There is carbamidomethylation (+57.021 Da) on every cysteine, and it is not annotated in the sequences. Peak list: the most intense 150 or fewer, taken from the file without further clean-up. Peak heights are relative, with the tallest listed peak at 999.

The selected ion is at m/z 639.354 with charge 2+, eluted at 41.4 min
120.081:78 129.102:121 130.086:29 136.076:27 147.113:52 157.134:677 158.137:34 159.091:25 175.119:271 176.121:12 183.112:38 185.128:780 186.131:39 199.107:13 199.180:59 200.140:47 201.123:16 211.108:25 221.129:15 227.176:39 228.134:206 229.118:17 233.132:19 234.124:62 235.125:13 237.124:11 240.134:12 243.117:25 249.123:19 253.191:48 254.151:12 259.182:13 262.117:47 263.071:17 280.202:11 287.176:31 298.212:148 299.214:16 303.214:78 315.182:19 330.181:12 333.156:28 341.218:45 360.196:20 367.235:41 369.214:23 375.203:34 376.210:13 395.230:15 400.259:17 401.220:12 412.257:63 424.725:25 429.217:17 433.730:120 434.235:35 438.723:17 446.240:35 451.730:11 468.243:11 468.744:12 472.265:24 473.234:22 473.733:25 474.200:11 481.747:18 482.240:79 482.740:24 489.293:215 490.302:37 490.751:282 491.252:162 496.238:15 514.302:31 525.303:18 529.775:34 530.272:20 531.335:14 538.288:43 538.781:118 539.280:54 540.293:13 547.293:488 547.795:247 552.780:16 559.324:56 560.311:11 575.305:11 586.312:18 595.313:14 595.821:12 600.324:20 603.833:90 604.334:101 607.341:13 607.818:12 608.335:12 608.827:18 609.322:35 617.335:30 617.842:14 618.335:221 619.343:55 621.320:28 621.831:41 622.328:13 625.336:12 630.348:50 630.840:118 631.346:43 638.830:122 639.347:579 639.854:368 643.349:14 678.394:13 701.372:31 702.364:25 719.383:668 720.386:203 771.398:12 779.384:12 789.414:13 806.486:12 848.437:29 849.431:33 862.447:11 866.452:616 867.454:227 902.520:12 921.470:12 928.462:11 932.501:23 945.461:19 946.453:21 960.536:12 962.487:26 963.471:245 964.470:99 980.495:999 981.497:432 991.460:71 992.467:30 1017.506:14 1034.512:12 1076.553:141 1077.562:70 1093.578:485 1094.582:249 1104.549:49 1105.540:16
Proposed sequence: ALLNFTEWKR
Conf.: 99%
Bond coverage: 9 of 9
Residues the ladder does not order: none
Ion assignments:
  120.081 F immonium
  157.134 a2+
  158.137 a2+ M+1
  159.091 W immonium
  175.119 y1+
  176.121 y1+ M+1
  185.128 b2+
  186.131 b2+ M+1
  199.180 LL-CO internal
  200.140 LN-CO internal
  221.129 FT-CO internal
  227.176 LL internal
  228.134 LN internal
  234.124 NF-CO internal
  235.125 NF-CO internal M+1
  249.123 FT internal
  262.117 NF internal
  280.202 b3-H2O+
  298.212 b3+
  299.214 b3+ M+1
  303.214 y2+
  315.182 WK internal
  341.218 LLN internal
  360.196 y5++
  375.203 LNF internal
  376.210 LNF internal M+1
  395.230 b4-NH3+
  412.257 b4+
  424.725 y6-H2O++
  433.730 y6++
  434.235 y6++ M+1
  472.265 y3-NH3+
  481.747 y7-H2O++
  482.240 y7-NH3++
  482.740 y7-NH3++ M+1
  489.293 y3+
  490.751 y7++
  491.252 y7++ M+1
  538.288 y8-H2O++
  538.781 y8-NH3++
  539.280 y8-NH3++ M+1
  547.293 y8++
  547.795 y8++ M+1
  559.324 b5+
  600.324 y4-H2O+
  603.833 y9++
  604.334 y9++ M+1
  618.335 y4+
  619.343 y4+ M+1
  630.348 prec-H2O++
  630.840 prec-NH3++
  631.346 prec-NH3++ M+1
  643.349 b6-NH3+
  701.372 y5-H2O+
  719.383 y5+
  720.386 y5+ M+1
  771.398 b7-H2O+
  789.414 b7+
  848.437 y6-H2O+
  849.431 y6-NH3+
  866.452 y6+
  867.454 y6+ M+1
  962.487 y7-H2O+
  963.471 y7-NH3+
  964.470 y7-NH3+ M+1
  980.495 y7+
  981.497 y7+ M+1
  1076.553 y8-NH3+
  1077.562 y8-NH3+ M+1
  1093.578 y8+
  1094.582 y8+ M+1

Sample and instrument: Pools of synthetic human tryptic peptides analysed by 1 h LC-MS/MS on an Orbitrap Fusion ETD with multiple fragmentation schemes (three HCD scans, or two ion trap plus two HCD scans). Acquired with HCD fragmentation. These are synthetic peptides, not a digest.